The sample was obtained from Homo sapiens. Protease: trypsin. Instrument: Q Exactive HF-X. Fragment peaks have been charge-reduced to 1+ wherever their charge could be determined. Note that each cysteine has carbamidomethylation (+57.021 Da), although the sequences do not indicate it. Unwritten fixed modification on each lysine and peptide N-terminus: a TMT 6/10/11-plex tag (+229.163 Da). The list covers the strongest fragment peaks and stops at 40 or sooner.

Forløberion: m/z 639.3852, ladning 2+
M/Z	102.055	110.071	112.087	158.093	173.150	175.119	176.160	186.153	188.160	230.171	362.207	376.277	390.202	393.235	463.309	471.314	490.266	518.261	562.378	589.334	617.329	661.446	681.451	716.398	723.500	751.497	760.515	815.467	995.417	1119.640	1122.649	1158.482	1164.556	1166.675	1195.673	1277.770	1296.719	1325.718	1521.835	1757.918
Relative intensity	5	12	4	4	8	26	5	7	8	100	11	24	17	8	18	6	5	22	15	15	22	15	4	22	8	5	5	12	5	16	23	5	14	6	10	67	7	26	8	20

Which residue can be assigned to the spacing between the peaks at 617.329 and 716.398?
The residue mass of valine (V) is 99.068, which matches the gap of 99.069.

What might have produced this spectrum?
CQVVVSK, probability 0.99

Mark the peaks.
376.277 [y1]; 463.309 [y2]; 562.378 [y3]; 661.446 [y4]; 760.515 [y5]; 390.202 [b1]; 518.261 [b2]; 617.329 [b3]; 716.398 [b4]; 815.467 [b5]; 362.207 [a1]; 490.266 [a2]; 589.334 [a3]; 1277.770 [prec]; 230.171 [whole tag]

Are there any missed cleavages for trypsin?
It has none.

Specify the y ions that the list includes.
y1, y2, y3, y4 and y5.

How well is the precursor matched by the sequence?
Error in ppm: -1.6 (calculated m/z 639.3862).